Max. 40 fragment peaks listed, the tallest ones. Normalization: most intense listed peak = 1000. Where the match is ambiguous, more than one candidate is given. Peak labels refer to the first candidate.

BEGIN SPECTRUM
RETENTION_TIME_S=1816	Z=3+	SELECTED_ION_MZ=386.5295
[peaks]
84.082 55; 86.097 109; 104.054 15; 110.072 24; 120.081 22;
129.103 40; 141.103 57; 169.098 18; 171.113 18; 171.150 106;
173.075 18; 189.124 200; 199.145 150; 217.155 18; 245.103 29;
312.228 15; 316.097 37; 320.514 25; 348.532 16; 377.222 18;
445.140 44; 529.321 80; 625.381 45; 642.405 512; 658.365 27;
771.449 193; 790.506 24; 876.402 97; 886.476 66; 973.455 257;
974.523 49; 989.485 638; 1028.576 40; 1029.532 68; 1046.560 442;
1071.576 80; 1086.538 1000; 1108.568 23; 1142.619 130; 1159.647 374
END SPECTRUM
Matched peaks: y5 (642.405), y6 (771.449), y7 (886.476), y8 (989.485), y9 (1086.538), b2 (169.098), y5-NH3 (625.381), y6-H2O^2 (377.222), a2 (141.103), int. PCD (316.097), int. PCDE (445.140), immonium L/I (86.097)
Potential peptides:
#1 APCDEPRRTL | 0.99
Calculated monoisotopic mass: 1156.5659 Da
Intensity explained: 53%
Bond coverage: 5 of 9
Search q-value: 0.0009
Protein match: Tensin-4 (TNS4, Q8IZW8)
Location: 19-28
Taxon: Homo sapiens
Precursor neutral mass: 1156.567 Da

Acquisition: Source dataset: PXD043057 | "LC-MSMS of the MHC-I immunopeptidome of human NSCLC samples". Origin (species): Homo sapiens. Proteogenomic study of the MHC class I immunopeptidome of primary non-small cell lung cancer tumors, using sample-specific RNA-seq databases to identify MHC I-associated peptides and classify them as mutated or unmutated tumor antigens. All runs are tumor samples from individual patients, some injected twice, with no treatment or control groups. Recorded for this sample: material: lung tumor tissue; clinical group: non-small cell lung carcinoma; extract: MHC class I immunoprecipitation (W6/32), eluted peptides. No protease was used to prepare these peptides. Data acquired on orbitrap.